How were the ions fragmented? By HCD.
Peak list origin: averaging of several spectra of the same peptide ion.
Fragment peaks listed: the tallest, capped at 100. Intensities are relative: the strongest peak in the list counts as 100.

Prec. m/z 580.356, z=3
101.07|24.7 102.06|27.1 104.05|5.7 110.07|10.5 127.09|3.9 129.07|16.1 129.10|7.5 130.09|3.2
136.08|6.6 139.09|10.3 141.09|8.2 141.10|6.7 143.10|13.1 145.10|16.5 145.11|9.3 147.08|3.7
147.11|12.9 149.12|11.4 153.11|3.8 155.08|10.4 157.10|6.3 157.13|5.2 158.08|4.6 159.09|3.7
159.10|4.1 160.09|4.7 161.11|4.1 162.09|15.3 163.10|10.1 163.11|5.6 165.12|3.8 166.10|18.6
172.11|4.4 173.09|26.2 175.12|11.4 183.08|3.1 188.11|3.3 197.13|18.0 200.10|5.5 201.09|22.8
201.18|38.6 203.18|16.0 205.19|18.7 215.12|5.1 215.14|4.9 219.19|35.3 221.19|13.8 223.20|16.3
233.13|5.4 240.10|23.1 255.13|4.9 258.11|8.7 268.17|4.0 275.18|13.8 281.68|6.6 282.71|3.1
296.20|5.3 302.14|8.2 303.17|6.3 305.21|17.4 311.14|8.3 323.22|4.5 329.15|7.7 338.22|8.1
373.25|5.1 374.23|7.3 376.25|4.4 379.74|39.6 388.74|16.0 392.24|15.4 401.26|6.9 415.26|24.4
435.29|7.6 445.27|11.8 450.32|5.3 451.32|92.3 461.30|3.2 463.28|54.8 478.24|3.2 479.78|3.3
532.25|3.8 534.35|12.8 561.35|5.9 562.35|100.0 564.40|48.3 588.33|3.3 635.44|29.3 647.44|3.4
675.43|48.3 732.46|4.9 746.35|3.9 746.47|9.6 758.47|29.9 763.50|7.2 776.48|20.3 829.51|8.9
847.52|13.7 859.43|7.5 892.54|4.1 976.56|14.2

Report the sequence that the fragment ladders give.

The precursor at m/z 580.356 with charge 3+ has a neutral mass of 1738.046 Da.

From a start of water plus a proton (19.018), the y ions read from the C-terminal end:
y1 451.32: +432.30 = K(+304.21)
y2 564.40: +113.08 = L/I
y3 635.44: +71.04 = A
y4 763.50: +128.06 = Q
y5 892.54: +129.04 = E
Delta mass, final y ion to intact peptide (MH+): 846.51 = a stretch that the mass alone does not identify

b ladder as read from the N-terminus, with a proton (1.007) as the base:
b1 392.24: +391.23 = S with the terminal +304.21
b2 463.28: +71.04 = A
b3 562.35: +99.07 = V
b4 675.43: +113.08 = L/I
b5 776.48: +101.05 = T
b6 847.52: +71.04 = A
b7 976.56: +129.04 = E

(+304.21)-SAVLTAEQALK(+304.21) is the matched peptide, and its calculated mass is 1738.045 Da. Caveat: nothing in these steps tells L from I.

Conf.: very high
Peak annotations:
immonium Q	101.07
immonium E	102.06
y2(2+)	282.71
int(TAE)	302.14
tag ion	305.21
int(AEQ-18)	311.14
int(AEQ)	329.15
b1	392.24
a2	435.29
b2-18	445.27
y1	451.32
b2	463.28
a3	534.35
b3	562.35
y2	564.40
y3	635.44
a4	647.44
b4	675.43
y4-17	746.47
b5-18	758.47
y4	763.50
b5	776.48
b6-18	829.51
b6	847.52
y5	892.54
b7	976.56